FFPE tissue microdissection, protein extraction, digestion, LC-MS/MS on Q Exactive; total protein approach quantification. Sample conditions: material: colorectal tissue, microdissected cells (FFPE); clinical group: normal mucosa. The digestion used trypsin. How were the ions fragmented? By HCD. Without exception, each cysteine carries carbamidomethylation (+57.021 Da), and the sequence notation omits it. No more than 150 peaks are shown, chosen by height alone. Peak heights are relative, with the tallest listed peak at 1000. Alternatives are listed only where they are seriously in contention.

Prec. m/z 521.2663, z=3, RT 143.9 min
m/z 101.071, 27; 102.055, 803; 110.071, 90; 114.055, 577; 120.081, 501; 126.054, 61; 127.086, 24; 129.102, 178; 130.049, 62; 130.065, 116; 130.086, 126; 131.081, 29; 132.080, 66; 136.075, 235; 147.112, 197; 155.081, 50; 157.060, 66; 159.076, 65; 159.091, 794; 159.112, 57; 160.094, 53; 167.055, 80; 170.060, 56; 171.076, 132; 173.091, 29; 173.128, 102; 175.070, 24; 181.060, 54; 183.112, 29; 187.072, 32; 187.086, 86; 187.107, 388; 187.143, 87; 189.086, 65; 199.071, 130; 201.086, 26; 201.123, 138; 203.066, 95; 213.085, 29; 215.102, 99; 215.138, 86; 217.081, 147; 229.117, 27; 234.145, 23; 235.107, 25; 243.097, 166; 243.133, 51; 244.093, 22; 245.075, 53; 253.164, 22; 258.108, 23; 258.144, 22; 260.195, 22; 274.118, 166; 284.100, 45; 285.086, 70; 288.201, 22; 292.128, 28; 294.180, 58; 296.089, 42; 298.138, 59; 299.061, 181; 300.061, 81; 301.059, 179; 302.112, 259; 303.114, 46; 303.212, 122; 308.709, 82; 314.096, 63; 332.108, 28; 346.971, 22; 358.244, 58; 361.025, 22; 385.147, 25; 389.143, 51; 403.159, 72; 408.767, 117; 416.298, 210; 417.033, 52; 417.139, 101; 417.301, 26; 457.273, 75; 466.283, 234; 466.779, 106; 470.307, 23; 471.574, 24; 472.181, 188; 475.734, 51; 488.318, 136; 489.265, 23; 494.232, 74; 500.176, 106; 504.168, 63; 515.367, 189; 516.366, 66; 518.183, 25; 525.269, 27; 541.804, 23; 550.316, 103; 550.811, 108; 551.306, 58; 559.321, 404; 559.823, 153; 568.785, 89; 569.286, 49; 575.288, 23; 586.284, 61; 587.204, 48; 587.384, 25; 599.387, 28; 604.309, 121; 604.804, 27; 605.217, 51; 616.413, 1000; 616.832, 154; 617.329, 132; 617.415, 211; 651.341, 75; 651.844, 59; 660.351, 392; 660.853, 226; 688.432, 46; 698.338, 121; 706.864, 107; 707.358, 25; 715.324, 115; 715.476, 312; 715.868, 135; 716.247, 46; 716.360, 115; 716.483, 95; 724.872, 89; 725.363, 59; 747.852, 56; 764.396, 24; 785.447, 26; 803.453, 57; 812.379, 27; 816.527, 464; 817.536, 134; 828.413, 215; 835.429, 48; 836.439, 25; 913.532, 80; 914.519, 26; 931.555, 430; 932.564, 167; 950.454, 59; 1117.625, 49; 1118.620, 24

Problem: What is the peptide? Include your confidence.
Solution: [+42.0106]-AESDWDTVTVLRK (confident)

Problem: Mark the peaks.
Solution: 102.055 (imm. E); 114.055 (b1); 129.102 (y1-H2O); 130.086 (y1-NH3); 147.112 (y1); 159.091 (imm. W); 160.094 (imm. W M+1); 173.128 (internal-TV-CO); 175.070 (internal-SD-CO); 183.112 (internal-TV-H2O); 189.086 (internal-ES-CO); 199.071 (internal-ES-H2O); 201.123 (internal-TV); 203.066 (internal-SD); 215.102 (a2); 217.081 (internal-ES); 243.097 (b2); 274.118 (internal-DW-CO); 302.112 (internal-DW); 303.114 (internal-DW M+1); 303.212 (y2); 308.709 (y5++); 314.096 (internal-ESD-H2O); 332.108 (internal-ESD); 358.244 (y6++); 385.147 (internal-WDT-H2O); 389.143 (internal-SDW); 403.159 (internal-WDT); 408.767 (y7++); 416.298 (y3); 417.139 (internal-DWD); 417.301 (y3 M+1); 457.273 (y8-H2O++); 466.283 (y8++); 470.307 (internal-TVLR); 504.168 (internal-SDWD); 515.367 (y4); 516.366 (y4 M+1); 550.316 (y9-H2O++); 550.811 (y9-NH3++); 559.321 (y9++); 559.823 (y9++ M+1); 599.387 (y5-NH3); 616.413 (y5); 616.832 (y10++); 617.329 (y10++ M+1); 617.415 (y5 M+1); 651.341 (y11-H2O++); 651.844 (y11-H2O++ M+1); 660.351 (y11++); 660.853 (y11++ M+1); 715.476 (y6); 715.868 (y12-H2O++); 716.360 (y12-NH3++); 724.872 (y12++); 816.527 (y7); 817.536 (y7 M+1); 913.532 (y8-H2O); 914.519 (y8-NH3); 931.555 (y8); 932.564 (y8 M+1); 1117.625 (y9); 1118.620 (y9 M+1)

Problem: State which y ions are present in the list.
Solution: y1, y2, y3, y4, y5, y6, y7, y8, y9, y10, y11 and y12.

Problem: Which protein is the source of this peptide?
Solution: Endothelial differentiation-related factor 1 (EDF1, O60869), residues 2 to 14.

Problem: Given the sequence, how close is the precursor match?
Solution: The m/z should be 521.2667 in theory, so the error is -0.8 ppm.

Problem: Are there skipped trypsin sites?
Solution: Missed cleavage count: 1; located after R12.